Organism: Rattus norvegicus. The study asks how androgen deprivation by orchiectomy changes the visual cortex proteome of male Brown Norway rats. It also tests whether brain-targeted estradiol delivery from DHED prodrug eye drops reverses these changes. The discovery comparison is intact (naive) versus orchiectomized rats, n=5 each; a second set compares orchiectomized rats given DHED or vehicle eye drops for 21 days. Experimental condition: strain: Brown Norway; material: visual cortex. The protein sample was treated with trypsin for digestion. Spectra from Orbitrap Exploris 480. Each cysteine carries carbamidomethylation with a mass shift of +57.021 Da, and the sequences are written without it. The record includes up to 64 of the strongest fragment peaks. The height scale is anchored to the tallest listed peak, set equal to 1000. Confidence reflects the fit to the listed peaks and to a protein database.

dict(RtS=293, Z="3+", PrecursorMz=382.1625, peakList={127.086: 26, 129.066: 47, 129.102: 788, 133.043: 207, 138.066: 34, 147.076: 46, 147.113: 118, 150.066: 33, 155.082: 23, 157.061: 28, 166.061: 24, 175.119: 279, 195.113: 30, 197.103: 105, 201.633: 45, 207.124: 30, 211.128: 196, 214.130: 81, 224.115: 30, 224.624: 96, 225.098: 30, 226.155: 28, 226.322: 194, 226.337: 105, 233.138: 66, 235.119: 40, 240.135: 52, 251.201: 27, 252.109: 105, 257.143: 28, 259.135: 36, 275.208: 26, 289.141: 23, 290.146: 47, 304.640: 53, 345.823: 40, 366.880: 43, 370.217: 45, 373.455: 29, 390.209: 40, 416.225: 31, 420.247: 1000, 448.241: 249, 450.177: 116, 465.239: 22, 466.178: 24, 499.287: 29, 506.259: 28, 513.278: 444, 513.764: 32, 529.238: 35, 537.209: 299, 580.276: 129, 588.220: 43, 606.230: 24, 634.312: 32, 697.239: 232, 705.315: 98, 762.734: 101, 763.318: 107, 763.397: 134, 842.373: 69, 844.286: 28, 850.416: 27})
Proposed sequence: GRPHCSCDR (prob. 99%)
Modifications: only the fixed ones; Formula: C42H69N19O15S2; Precursor mass error: -0.5 ppm; Intensity explained: 42%; Organism: Rattus norvegicus; Observed mass: 1143.466 Da
Ion assignments:
* 133.04 = immonium C(cam)
* 175.12 = y1
* 197.10 = b2-NH3
* 214.13 = b2
* 224.62 = b4^2+
* 290.15 = y2
* 304.64 = b5^2+
* 420.25 = a4
* 448.24 = b4
* 450.18 = y3
* 466.18 = y7^2+
* 537.21 = y4
* 697.24 = y5